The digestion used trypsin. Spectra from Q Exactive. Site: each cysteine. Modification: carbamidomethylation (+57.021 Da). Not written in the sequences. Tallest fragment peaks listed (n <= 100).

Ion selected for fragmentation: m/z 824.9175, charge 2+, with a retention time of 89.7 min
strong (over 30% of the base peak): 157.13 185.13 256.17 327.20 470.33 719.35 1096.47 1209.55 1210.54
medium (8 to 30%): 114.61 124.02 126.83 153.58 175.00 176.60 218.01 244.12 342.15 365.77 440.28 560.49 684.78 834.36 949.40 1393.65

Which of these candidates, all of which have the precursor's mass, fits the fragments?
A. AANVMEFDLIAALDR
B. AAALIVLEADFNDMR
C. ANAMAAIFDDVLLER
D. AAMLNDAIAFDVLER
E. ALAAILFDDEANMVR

ALAAILFDDEANMVR, labeled E.

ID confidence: very strong
Peak identities: {"y6": 719.35, "y8": 949.40, "y9": 1096.47, "y10": 1209.55, "b2": 185.13, "b3": 256.17, "b4": 327.20, "b5": 440.28, "a2": 157.13}